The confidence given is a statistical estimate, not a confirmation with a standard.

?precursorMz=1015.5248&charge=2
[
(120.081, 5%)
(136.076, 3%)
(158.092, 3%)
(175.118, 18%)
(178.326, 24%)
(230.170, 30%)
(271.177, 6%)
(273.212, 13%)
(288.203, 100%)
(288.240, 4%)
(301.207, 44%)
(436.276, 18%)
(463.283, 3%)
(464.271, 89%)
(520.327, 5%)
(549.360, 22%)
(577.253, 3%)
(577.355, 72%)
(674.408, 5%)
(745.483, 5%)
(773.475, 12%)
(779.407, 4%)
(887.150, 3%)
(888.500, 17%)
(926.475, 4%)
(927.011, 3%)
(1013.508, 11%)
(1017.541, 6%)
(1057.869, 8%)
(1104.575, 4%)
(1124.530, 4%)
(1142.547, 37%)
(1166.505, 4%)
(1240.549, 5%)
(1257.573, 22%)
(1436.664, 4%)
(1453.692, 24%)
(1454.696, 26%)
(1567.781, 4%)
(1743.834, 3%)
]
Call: [+229.1629]-AYLPVN[+0.9840]ESFGFTADLR - 99%
Intensity explained: 90% | Bond coverage: 11 of 15 | From protein: Elongation factor 2 (EEF2, P13639) | Position in protein: 786-801 | Neutral mass: 2029.035 Da
Peak identities: 175.12 (y1), 288.20 (y2), 779.41 (y7), 926.48 (y8), 1013.51 (y9), 1142.55 (y10), 1257.57 (y11), 1453.69 (y13), 301.21 (b1), 464.27 (b2), 577.36 (b3), 674.41 (b4), 773.48 (b5), 888.50 (b6), 1017.54 (b7), 1104.58 (b8), 158.09 (y1-NH3), 271.18 (y2-NH3), 1124.53 (y10-H2O), 1240.55 (y11-NH3), 1436.66 (y13-NH3), 273.21 (a1), 436.28 (a2), 549.36 (a3), 745.48 (a5), 120.08 (imm(F)), 136.08 (imm(Y)), 230.17 (intact tag), 1454.70 (y13 iso1)

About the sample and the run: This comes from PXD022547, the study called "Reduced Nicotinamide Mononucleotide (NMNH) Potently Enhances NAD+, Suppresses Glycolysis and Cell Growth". Sample from Homo sapiens. Sample details: material: cultured cells. The digest was prepared with trypsin. Recorded with HCD fragmentation (instrument: Orbitrap Fusion Lumos).